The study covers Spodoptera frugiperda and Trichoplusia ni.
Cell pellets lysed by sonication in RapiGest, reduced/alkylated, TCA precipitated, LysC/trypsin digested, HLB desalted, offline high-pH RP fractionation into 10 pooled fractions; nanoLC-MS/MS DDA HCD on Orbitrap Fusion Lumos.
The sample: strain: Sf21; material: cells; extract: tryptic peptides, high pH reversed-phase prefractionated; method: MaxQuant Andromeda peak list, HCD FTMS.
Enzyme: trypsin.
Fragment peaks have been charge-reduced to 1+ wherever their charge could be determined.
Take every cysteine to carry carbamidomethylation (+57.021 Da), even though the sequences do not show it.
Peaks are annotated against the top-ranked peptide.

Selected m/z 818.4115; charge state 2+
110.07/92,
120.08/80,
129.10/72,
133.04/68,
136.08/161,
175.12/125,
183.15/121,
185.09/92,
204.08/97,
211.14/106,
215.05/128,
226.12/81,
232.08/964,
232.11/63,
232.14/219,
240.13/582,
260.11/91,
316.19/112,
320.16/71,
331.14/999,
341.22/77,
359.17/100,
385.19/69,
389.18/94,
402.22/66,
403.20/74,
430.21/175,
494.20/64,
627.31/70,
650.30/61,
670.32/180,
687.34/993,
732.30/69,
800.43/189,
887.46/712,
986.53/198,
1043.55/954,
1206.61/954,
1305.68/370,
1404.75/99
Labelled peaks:
mz,ion
175.12,y1
232.14,y2
687.34,y6
800.43,y7
887.46,y8
986.53,y9
1043.55,y10
1206.61,y11
1305.68,y12
1404.75,y13
232.08,b2
331.14,b3
430.21,b4
650.30,b6
670.32,y6-NH3
204.08,a2
402.22,a4
183.15,internal IP-CO
211.14,internal IP
226.12,internal PQ
232.11,internal CV-CO
260.11,internal CV
320.16,internal VYG
359.17,internal CVV
133.04,imm(C(cam))
136.08,imm(Y)
Best match: ACVVYGVSIPQTEGR - secure, 99%
PTMs: only the fixed ones
Intensity explained: 83%
Cleavages seen: 10 of 14
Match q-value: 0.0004